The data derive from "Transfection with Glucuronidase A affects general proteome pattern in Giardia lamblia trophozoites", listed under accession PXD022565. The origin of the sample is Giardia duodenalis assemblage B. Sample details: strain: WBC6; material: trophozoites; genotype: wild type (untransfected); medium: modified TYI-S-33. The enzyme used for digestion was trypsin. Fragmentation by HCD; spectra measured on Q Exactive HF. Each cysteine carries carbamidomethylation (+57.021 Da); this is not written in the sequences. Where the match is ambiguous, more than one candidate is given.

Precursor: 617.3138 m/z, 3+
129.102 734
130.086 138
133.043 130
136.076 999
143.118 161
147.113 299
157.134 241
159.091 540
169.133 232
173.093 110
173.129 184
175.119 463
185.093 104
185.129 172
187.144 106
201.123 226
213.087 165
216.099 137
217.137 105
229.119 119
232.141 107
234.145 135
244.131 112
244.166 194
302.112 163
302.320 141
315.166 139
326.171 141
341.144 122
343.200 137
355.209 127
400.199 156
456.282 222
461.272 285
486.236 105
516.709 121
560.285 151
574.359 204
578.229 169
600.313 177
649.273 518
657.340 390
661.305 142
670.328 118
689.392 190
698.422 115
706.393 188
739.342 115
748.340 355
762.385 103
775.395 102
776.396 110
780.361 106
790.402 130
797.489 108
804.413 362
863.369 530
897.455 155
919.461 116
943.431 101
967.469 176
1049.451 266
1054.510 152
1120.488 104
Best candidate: LDKVPDQSYDDIGGLSK
Estimated confidence: 99%
Modifications: none | Elemental formula: C80H128N20O30 | Monoisotopic mass: 1848.9105 Da | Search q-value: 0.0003 | Protein's organism: Giardia duodenalis | Neutral mass: 1848.920 Da | Order taken from the database: L1-D2, K3-V4, P5-Q7, G13-L15
Peak labels:
ion	m/z
Imm-Y	136.076
y1-H2O+	129.102
y8+	804.413
y1+	147.113
y5+	461.272
a2+	201.123
b4+	456.282
y6+	574.359
y7+	689.392
y9+	967.469
y10+	1054.510
b6-NH3++	326.171
GGLS internal	315.166
y1-NH3+	130.086
DKV internal	343.200
y2+	234.145
PDQ internal	341.144
b2+	229.119
Another precursor seems to contribute: LAWDVANCER [z=2] - y1+ 175.119, b2+ 185.129, b4+ 486.236, y5+ 649.273, y6+ 748.340, y7+ 863.369, y8+ 1049.451, y9+ 1120.488